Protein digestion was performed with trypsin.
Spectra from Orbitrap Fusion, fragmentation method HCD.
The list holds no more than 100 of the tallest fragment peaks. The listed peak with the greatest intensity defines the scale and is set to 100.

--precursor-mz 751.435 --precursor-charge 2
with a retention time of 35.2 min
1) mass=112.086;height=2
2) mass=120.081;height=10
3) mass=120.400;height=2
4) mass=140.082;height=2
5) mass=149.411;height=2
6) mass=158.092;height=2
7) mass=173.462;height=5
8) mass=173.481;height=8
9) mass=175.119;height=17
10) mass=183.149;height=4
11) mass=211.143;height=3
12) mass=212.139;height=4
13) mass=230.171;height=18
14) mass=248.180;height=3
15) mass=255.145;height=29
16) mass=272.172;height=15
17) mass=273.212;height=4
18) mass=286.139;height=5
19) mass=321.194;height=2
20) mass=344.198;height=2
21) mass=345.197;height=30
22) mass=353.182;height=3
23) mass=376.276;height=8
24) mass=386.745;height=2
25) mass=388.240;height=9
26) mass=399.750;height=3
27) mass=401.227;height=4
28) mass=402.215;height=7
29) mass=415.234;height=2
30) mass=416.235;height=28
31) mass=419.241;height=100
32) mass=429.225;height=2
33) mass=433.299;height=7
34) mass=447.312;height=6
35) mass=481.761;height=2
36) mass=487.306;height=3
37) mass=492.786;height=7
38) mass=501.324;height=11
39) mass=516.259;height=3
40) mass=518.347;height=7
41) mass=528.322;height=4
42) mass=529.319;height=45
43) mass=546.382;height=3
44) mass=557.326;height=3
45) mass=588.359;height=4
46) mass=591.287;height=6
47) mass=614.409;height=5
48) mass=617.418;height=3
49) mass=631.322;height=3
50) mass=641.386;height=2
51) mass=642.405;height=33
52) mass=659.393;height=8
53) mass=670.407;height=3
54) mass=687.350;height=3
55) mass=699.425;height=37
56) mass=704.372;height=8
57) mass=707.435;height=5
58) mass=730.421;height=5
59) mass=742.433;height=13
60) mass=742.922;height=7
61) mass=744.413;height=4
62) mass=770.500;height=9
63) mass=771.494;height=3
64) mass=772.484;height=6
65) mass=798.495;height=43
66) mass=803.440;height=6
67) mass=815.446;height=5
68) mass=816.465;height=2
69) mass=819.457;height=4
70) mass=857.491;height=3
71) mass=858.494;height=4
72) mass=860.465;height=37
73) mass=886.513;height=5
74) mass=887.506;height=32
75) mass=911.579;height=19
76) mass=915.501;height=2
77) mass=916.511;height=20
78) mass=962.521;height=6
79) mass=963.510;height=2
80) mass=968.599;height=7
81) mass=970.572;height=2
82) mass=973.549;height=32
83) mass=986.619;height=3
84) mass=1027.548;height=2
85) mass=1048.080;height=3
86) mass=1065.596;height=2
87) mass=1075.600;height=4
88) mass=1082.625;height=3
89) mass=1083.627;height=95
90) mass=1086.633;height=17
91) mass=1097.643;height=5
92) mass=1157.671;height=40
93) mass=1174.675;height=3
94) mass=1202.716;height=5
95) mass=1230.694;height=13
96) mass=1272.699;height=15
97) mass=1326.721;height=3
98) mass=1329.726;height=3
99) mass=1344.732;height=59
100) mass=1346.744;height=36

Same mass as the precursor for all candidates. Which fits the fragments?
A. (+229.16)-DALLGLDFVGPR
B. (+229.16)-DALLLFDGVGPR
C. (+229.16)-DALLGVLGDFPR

Result: C, (+229.16)-DALLGVLGDFPR. Totals of matched b and y ions: 13 for A, 11 for B and 20 for C.

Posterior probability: 0.99
Ions assigned: imm. R-NH3 112.086, imm. F 120.081, y_1-NH3 158.092, y_1 175.119, tag ion 230.171, y_2-NH3 255.145, y_2 272.172, int(LGD) 286.139, b_1 345.197, a_2 388.240, y_3-H2O 401.227, y_3-NH3 402.215, b_2 416.235, y_3 419.241, a_3 501.324, y_4-H2O 516.259, b_3 529.319, y_5 591.287, a_4 614.409, b_4 642.405, y_6-NH3 687.350, b_5 699.425, y_6 704.372, prec-H2O++ 742.433, prec-NH3++ 742.922, a_6 770.500, b_6 798.495, y_7 803.440, y_8 860.465, b_7 911.579, b_8 968.599, y_9 973.549, b_9 1083.627, y_10 1086.633, y_11 1157.671, b_10 1230.694